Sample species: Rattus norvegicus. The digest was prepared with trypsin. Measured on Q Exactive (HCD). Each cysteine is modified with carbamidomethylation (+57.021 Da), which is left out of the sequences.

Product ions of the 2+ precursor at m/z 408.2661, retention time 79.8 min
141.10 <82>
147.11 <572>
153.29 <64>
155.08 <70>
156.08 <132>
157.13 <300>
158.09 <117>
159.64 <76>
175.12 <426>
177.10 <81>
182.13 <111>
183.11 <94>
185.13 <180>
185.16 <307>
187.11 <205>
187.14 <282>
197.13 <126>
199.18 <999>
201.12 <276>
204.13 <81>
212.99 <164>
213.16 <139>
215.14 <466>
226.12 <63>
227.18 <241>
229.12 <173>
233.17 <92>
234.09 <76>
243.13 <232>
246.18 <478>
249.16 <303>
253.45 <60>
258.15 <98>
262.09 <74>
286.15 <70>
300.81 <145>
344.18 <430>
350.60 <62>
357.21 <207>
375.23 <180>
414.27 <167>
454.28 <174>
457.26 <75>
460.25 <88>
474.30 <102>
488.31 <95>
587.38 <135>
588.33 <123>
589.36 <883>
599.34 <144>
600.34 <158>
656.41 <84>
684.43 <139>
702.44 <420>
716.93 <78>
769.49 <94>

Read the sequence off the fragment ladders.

The precursor m/z of 408.2661 at charge 2+ translates to a neutral mass of 814.518 Da.

y ions, from the C-terminus, starting at water plus a proton (19.018):
y1 147.11: +128.09 = K
y2 246.18: +99.07 = V
y3 375.23: +129.05 = E
y4 488.31: +113.08 = L/I
y5 589.36: +101.05 = T
y6 702.44: +113.08 = L/I
From the last y ion up to MH+: 113.08 = L/I

The peptide assignment is ILTIEVK, for which the calculated mass is 814.516 Da. These steps cannot tell L from I.

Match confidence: 0.99
Annotation: 147.11 y_1; 199.18 a_2; 227.18 b_2; 246.18 y_2; 344.18 internal TIE; 357.21 y_3-H2O; 375.23 y_3; 457.26 internal LTIE; 488.31 y_4; 589.36 y_5; 684.43 y_6-H2O; 702.44 y_6